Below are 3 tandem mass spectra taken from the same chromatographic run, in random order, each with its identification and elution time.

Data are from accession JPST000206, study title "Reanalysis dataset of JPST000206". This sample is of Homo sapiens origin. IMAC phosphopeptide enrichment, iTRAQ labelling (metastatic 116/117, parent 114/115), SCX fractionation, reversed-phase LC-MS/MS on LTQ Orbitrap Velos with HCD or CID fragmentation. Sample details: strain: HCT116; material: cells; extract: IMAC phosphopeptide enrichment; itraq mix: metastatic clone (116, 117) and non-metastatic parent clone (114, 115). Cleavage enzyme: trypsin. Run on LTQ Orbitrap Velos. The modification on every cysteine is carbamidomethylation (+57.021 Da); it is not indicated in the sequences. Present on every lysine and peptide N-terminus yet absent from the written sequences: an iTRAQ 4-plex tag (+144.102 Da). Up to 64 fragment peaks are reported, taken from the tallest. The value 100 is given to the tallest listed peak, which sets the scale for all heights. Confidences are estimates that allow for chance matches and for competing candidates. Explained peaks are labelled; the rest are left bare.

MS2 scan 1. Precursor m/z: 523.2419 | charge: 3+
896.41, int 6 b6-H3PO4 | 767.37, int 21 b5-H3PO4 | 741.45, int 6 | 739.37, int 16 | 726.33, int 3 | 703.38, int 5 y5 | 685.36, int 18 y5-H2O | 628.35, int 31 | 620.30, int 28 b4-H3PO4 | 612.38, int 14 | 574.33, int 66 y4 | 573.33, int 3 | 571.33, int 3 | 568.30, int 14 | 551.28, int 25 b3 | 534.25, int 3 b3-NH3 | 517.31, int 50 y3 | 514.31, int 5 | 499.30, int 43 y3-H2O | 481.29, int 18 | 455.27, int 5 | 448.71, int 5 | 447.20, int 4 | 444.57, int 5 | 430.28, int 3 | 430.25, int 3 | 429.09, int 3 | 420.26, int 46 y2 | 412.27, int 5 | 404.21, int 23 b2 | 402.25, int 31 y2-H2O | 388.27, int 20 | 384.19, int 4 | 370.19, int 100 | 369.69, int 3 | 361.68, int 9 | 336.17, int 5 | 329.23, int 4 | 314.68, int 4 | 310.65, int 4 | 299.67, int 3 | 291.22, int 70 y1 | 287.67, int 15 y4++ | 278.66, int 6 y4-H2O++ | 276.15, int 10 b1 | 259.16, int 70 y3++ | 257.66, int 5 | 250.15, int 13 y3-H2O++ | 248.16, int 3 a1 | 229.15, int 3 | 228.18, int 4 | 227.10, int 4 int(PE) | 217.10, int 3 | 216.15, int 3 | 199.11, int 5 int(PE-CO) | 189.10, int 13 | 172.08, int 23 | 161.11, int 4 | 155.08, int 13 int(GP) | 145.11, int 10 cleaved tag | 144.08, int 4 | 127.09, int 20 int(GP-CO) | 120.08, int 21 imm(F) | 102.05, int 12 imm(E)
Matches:
- MQFS(+79.97)FEGPEK: 0.99
RT (min): 85.8

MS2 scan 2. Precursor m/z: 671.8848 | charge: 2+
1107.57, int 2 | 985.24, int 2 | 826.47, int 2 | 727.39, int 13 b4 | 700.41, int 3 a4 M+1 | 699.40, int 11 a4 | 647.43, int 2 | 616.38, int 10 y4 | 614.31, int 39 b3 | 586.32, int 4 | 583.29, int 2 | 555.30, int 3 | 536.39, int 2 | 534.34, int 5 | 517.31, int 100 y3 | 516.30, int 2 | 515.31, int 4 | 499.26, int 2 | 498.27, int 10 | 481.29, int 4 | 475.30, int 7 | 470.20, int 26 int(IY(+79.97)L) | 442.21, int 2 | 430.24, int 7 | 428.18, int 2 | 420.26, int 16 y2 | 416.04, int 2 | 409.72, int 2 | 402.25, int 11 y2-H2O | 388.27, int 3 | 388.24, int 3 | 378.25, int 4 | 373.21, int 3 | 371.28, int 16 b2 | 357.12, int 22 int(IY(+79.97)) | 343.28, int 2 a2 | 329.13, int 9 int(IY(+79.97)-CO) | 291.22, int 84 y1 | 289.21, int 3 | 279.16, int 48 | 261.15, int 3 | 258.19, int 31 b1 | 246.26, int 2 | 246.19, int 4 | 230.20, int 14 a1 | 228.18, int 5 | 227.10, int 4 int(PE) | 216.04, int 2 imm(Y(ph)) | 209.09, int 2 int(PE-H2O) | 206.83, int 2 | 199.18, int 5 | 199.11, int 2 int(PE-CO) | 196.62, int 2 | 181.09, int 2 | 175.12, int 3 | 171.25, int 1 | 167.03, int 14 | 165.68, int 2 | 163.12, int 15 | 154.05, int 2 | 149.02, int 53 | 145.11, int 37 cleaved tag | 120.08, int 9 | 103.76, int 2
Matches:
- LIY(+79.97)LVPEK: 0.99
RT (min): 102.4

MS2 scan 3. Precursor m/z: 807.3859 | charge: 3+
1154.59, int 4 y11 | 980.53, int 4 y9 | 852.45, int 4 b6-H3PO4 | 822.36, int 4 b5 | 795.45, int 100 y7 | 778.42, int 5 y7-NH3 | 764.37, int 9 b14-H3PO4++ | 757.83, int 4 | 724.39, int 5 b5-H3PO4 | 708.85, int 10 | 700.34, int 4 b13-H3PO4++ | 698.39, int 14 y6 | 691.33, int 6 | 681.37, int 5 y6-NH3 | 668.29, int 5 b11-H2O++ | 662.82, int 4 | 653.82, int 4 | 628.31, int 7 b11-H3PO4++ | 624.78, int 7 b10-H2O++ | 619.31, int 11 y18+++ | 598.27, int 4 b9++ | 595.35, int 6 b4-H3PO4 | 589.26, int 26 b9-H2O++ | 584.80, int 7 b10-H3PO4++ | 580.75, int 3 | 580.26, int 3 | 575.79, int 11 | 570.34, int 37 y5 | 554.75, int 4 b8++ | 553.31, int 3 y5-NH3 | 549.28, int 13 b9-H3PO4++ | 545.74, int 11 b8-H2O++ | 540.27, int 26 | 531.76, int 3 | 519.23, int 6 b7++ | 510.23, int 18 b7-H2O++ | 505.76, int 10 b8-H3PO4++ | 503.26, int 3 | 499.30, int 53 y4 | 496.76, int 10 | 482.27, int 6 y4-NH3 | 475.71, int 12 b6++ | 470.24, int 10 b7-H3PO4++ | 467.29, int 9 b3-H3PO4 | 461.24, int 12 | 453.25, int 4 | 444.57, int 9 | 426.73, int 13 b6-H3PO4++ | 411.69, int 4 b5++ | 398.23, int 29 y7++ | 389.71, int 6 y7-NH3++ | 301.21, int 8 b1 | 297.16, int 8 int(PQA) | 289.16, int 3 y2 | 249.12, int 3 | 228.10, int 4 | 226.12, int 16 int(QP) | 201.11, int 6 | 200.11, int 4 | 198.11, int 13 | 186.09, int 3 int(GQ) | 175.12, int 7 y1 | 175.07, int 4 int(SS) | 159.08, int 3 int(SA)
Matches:
- RPS(+79.97)QEQSASASSGQPQAPLNR: 0.99
RT (min): 26.5